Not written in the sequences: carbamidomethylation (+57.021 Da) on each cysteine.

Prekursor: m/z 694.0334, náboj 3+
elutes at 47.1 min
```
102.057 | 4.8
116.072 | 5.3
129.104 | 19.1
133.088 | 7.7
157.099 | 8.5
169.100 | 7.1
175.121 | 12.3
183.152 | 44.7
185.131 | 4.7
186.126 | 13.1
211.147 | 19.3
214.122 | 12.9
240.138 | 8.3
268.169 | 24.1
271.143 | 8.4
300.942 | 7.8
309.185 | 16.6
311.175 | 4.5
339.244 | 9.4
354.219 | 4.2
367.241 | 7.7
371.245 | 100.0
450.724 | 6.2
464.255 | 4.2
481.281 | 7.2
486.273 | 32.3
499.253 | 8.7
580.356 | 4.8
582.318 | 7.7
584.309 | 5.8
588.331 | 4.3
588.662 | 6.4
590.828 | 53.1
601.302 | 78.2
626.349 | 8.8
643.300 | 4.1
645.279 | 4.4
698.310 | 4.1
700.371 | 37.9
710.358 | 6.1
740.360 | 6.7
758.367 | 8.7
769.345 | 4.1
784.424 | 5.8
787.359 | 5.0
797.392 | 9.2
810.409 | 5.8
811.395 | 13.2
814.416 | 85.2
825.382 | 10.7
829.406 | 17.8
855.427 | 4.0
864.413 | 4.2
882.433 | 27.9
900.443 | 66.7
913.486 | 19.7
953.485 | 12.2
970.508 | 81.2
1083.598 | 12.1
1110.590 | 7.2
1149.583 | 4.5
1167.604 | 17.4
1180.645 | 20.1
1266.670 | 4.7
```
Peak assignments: 175.121 is y1+ +R, 371.245 is y3+ +PV, 186.126 is y3++, 486.273 is y4+ +D, 601.302 is y5+ +D, 700.371 is y6+ +V, 814.416 is y7+ +N, 913.486 is y8+ +V, 970.508 is y9+ +G, 1083.598 is y10+ +I, 1180.645 is y11+ +P, 590.828 is y11++, 626.349 is y12++ +A, 645.279 is b5+, 758.367 is b6+ +L, 829.406 is b7+ +A, 900.443 is b8+ +A, 450.724 is b8++, 499.253 is b9++ +P, 1110.590 is b10+ +I, 1167.604 is b11+ +G, 584.309 is b11++, 1266.670 is b12+ +V, 855.427 is b16++, 953.485 is b18++ +PV, 354.219 is y3-NH3+, 797.392 is y7-NH3+, 582.318 is y11-NH3++, 240.138 is b2-H2O+, 740.360 is b6-H2O+, 811.395 is b7-H2O+, 882.433 is b8-H2O+, 102.057 is a1+, 129.104 is int. GV-CO, 157.099 is int. GV, 169.100 is int. AP, 183.152 is int. PI-CO, 185.131 is int. LA, 211.147 is int. PI, 214.122 is int. VN, 268.169 is int. PIG, 271.143 is int. GVN, 367.241 is int. PIGV, 481.281 is int. PIGVN, 580.356 is int. PIGVNV
Proposed sequence: EKEEELAAPIGVNVDDPVR
Reliability: 99%
Modified residues: none
Monoisotopic mass: 2079.0484 Da
Explained intensity: 89%
Backbone bonds with an ion: 13 of 18
Precursor neutral mass: 2079.078 Da

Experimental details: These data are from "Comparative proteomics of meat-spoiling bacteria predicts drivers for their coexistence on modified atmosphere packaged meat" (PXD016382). Conditions of this sample: material: bacterial cells; medium: meat simulation medium; time: exponential growth phase. Cleaved with trypsin. Instrument: Q Exactive HF-X; fragmentation: HCD.